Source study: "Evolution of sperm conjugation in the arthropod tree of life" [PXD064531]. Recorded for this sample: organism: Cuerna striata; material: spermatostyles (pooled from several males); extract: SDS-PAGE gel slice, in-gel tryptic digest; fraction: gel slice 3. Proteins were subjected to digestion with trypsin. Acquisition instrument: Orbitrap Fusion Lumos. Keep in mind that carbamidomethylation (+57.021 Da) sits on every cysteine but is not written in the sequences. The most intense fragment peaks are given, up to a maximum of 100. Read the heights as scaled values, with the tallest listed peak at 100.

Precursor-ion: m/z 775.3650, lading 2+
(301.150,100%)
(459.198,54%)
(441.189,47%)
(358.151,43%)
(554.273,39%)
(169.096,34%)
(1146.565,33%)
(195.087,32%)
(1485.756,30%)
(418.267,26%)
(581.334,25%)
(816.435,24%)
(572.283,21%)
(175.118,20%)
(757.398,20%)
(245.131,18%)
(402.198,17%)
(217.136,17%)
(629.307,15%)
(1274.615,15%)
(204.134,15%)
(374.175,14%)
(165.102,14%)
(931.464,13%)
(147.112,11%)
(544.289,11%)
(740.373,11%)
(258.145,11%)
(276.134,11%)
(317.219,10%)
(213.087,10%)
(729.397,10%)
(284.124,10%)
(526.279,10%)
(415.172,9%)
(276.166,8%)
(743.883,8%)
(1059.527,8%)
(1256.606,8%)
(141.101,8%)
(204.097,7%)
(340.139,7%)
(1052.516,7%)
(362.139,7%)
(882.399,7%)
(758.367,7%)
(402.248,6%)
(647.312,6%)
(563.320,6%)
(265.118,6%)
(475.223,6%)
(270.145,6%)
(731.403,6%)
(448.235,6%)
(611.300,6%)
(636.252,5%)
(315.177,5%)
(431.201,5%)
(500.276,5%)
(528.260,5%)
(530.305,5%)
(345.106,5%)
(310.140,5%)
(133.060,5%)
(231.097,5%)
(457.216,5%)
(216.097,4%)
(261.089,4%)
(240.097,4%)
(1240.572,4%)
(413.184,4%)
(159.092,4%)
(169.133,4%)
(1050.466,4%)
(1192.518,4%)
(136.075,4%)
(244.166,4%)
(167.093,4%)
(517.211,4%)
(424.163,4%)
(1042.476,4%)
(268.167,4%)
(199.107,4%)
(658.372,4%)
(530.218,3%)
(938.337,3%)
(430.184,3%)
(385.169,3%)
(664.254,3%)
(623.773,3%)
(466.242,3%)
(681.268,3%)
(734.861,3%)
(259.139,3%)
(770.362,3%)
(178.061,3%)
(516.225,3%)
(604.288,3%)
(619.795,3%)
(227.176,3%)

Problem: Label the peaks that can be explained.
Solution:
175.118,y1
276.134,b2
402.248,y4
466.242,y9^2+
530.305,y5
629.307,y12-NH3^2+
658.372,y6
729.397,y7
816.435,y8
931.464,y9
1042.476,y10-NH3
1059.527,y10
1146.565,y11
1256.606,y12-H2O
1274.615,y12

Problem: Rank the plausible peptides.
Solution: {"FQQSQDSAQQGGLR": "90%"}